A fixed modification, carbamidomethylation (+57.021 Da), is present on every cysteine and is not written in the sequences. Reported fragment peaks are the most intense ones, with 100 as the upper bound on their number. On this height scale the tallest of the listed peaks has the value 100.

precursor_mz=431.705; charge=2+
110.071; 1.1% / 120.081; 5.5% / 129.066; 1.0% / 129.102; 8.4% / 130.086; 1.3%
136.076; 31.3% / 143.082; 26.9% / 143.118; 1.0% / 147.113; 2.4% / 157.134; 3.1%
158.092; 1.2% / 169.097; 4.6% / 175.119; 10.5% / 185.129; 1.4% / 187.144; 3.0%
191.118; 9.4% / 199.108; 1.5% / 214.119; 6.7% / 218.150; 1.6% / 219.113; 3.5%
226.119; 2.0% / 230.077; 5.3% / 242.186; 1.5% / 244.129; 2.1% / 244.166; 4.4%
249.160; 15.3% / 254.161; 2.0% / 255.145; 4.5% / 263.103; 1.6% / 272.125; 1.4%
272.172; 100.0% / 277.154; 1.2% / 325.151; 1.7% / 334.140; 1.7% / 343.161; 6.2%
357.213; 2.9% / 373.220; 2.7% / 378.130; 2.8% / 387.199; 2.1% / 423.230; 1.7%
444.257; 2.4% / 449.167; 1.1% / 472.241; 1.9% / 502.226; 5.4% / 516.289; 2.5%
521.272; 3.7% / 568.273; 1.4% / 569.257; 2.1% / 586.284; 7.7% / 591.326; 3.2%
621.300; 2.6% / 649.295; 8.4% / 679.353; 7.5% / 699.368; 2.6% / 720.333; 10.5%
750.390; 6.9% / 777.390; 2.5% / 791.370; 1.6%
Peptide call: AAAFDDPR - 99%
PTMs: none
Matched intensity: 57%
Backbone bonds with an ion: 7 of 7
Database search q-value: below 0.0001
Measured neutral mass: 861.395 Da
What each peak is:
120.081  F immonium
143.082  b2
158.092  y1-NH3
175.119  y1
191.118  internal AF-CO
214.119  b3
219.113  internal AF
254.161  y2-H2O
255.145  y2-NH3
263.103  internal FD
272.172  y2
325.151  y5(2+)
334.140  internal AFD
378.130  internal FDD
387.199  y3
449.167  internal AFDD
502.226  y4
649.295  y5
720.333  y6
791.370  y7

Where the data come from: The study covers Sulfurospirillum multivorans and Sulfurospirillum cavolei NBRC 109482. Experimental condition: material: cells; extract: crude extract, short SDS gel cleanup. Digestion: trypsin. Spectra were recorded on Orbitrap Fusion using HCD fragmentation.